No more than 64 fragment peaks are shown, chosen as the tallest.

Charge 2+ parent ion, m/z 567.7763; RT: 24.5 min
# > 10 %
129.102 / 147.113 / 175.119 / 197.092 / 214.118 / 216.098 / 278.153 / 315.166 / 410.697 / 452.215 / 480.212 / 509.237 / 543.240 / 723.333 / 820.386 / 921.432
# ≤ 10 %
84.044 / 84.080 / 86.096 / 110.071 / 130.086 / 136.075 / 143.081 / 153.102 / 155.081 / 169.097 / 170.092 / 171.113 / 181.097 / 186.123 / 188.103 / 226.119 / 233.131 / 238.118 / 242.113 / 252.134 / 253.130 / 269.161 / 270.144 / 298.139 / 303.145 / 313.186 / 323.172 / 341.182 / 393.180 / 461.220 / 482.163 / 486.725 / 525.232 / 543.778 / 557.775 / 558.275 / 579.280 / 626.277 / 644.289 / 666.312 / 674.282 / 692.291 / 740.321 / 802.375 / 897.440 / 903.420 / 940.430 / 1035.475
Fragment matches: y(1) at 147.113, y(2) at 278.153, y(3) at 393.180, y(4) at 480.212, y(5) at 579.280, y(6) at 666.312, y(7) at 723.333, y(8) at 820.386, y(8) 2+ at 410.697, y(9) at 921.432, y(9) 2+ at 461.220, y(10) at 1035.475, b(2) at 214.118, b(3) at 315.166, y(1)-H2O at 129.102, y(1)-NH3 at 130.086, y(8)-H2O at 802.375, y(9)-H2O at 903.420, y(10)-H2O 2+ at 509.237, b(2)-NH3 at 197.092, b(3)-NH3 at 298.139, b(5)-NH3 at 452.215, a(2) at 186.123, int PG at 155.081, int NT-CO at 188.103, int NT at 216.098, int PGS at 242.113, int PGSV at 341.182, int PGSVSD at 543.240, K-NH3 immonium at 84.080
Best candidate: VNTPGSVSDMK (prob. 0.99)
Matched intensity: 76%
Backbone bonds with an ion: 10 of 10
Measured neutral mass: 1133.538 Da

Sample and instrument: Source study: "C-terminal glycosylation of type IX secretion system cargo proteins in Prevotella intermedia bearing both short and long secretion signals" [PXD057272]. Organism of origin: Prevotella intermedia ATCC 25611 = DSM 20706. Conditions of this sample: strain: ATCC 25611; medium: brain-heart infusion and tryptic soy broth with hemin, vitamin K and cysteine; time: 24 h growth. Proteolytic enzyme: trypsin. Mass spectrometer: Orbitrap Fusion Lumos.